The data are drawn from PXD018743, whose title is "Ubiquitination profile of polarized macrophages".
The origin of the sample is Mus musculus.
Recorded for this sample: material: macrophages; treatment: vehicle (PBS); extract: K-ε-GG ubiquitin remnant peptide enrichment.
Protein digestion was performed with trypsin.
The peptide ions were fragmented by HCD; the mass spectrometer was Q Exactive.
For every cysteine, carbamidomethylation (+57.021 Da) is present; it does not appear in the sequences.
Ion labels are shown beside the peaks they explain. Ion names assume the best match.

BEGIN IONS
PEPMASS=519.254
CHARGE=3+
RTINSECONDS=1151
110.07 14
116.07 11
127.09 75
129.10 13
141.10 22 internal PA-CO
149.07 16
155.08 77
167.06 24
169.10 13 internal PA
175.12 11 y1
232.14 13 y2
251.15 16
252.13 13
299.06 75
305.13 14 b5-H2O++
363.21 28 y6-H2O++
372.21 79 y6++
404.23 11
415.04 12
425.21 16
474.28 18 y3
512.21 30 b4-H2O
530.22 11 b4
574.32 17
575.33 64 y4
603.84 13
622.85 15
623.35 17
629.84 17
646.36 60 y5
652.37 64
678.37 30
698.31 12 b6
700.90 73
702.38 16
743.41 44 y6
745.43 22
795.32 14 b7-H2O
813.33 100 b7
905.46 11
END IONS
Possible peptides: {"EDREPADPATK(+114.04)GR": "99%"}
Mods: a diglycine remnant of ubiquitin on K11
Formula: C62H102N22O25
From protein: Inositol 1,4,5-trisphosphate-gated calcium channel ITPR3 (Itpr3, P70227)
Residues: 1817-1829
Residues whose order the peaks leave open: E1-E4, P5-A6